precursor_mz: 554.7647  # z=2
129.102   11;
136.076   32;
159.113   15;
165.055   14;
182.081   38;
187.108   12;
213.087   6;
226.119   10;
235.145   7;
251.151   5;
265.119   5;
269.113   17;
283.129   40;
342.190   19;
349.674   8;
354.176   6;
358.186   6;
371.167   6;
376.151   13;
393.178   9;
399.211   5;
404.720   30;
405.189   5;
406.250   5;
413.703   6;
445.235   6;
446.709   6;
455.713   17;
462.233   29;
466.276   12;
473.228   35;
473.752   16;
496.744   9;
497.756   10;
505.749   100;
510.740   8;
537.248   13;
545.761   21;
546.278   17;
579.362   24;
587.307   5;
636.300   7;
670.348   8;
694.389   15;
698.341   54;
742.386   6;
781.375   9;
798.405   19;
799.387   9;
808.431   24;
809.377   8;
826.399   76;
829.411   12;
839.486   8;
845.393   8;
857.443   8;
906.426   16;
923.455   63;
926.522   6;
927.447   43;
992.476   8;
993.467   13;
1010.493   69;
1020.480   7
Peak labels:
m/z 182.081: y1+
m/z 283.129: y2+
m/z 636.300: y5+
m/z 342.190: b3+
m/z 473.228: b4+
m/z 698.341: b6+
m/z 349.674: b6++
m/z 826.399: b7+
m/z 413.703: b7++
m/z 927.447: b8+
m/z 265.119: y2-H2O+
m/z 393.178: y3-H2O+
m/z 809.377: b7-NH3+
m/z 405.189: b7-NH3++
m/z 455.713: b8-NH3++
m/z 445.235: a4+
m/z 670.348: a6+
m/z 798.405: a7+
m/z 545.761: prec-H2O++
m/z 226.119: int(PQ)
m/z 354.176: int(PQQ)
m/z 136.076: imm. Y
Candidate sequences:
1) GQRMPQQTY	secure
PTMs: none; Formula: C46H73N15O15S; Monoisotopic mass: 1107.5131 Da; Share of listed intensity explained: 41%; Protein's organism: Homo sapiens; Order taken from the database: G1-R3, P5-Q6
Probable second peptide in the scan: VSDNDIRKY (2+, m/z 555.28): b2+ 187.108, y3+ 466.276, y4+ 579.362, y5+ 694.389, y6+ 808.431, y7+ 923.455, y8+ 1010.493

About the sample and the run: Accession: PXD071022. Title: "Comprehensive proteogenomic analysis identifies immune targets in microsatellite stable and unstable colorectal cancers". Sample species: Homo sapiens. The analysis was done without digesting the sample with a protease. Analysis was carried out on Orbitrap Ascend.